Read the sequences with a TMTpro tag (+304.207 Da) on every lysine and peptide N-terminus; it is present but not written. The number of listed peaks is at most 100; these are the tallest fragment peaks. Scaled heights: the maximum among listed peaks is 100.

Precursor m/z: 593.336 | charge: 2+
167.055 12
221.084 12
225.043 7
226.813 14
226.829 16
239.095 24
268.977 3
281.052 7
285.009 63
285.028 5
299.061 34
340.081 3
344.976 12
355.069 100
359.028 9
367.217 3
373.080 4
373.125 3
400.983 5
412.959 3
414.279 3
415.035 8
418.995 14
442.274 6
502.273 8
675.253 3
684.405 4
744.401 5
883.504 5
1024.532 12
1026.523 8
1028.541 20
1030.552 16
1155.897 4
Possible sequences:
  HIEGAAQR (prob. 0.90)
Calculated mass: 1184.6587 Da | Stretches of unproven order: I2-E3, G4-A6, Q7-R8
Ion assignments: 414.28 -> a(1), 442.27 -> b(1), 502.27 -> y(5), 684.41 -> b(3), 744.40 -> y(7), 883.50 -> b(6)

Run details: Proteolysis was carried out with trypsin. Spectrometer: Orbitrap Fusion Lumos.